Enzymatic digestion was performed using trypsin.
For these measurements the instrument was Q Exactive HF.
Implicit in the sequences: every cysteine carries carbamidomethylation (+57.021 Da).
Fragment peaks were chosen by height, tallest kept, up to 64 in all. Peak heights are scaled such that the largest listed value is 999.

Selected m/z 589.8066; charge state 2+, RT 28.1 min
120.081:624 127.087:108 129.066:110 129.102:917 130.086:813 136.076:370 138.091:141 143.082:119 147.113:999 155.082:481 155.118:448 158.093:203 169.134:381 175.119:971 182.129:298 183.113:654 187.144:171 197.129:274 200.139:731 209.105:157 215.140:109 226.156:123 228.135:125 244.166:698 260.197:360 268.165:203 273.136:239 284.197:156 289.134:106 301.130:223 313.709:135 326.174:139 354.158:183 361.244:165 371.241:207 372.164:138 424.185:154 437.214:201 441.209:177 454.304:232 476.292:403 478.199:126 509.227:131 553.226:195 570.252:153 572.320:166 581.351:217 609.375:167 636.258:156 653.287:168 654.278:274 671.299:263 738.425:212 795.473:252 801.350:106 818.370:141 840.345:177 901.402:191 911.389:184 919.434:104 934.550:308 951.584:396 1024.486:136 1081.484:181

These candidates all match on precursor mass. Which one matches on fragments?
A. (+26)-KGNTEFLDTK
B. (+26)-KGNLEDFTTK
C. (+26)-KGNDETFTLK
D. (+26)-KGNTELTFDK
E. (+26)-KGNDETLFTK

Final answer: C, (+26)-KGNDETFTLK.

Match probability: 90%
Interpreted peaks: 120.081 = imm F, 129.102 = y1-H2O+, 130.086 = y1-NH3+, 147.113 = y1+, 155.118 = b1+, 260.197 = y2+, 361.244 = y3+, 424.185 = b4-NH3+, 441.209 = b4+, 553.226 = b5-NH3+, 570.252 = b5+, 653.287 = b6-H2O+, 654.278 = b6-NH3+, 671.299 = b6+, 818.370 = b7+, 901.402 = b8-H2O+, 1024.486 = y9+